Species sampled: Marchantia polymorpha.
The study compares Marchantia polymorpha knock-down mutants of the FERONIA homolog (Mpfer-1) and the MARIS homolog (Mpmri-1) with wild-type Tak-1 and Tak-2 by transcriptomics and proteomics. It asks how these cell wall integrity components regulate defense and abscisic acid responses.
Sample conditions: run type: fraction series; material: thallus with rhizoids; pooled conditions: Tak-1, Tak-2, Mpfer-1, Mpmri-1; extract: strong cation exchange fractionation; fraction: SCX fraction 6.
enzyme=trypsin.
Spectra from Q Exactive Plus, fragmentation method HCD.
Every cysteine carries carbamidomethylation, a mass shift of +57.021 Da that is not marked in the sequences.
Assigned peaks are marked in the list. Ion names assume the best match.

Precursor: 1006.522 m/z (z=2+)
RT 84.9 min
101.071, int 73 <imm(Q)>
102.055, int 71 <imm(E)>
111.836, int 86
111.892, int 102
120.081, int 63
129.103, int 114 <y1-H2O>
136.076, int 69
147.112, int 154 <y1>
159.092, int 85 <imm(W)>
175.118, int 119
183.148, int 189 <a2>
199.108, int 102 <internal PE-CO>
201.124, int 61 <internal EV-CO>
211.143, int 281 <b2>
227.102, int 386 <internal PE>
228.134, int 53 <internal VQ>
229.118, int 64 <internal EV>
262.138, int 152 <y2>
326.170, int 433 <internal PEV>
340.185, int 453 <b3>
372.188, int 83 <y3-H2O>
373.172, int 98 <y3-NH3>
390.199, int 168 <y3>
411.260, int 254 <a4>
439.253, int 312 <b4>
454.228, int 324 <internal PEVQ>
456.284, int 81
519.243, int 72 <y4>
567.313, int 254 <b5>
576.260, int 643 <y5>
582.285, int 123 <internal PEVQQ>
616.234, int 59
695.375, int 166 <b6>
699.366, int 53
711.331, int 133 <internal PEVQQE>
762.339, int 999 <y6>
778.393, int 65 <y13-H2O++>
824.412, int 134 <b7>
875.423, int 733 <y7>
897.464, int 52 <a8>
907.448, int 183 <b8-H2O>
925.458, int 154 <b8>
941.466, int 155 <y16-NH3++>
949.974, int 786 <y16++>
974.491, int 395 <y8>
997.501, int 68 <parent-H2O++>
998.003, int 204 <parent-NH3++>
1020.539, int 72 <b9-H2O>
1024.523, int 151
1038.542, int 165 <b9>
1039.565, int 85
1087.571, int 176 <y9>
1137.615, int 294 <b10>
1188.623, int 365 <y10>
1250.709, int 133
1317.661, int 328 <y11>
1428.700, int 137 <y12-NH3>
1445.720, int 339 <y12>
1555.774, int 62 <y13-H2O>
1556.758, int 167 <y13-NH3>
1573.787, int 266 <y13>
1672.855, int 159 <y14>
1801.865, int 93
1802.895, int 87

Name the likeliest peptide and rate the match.
IPEVQQETLVIWGEQDK
How sure: very high

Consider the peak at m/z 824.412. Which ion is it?
m/z 824.412 corresponds to b7, i.e. the first 7 residues (IPEVQQE), charge 1+.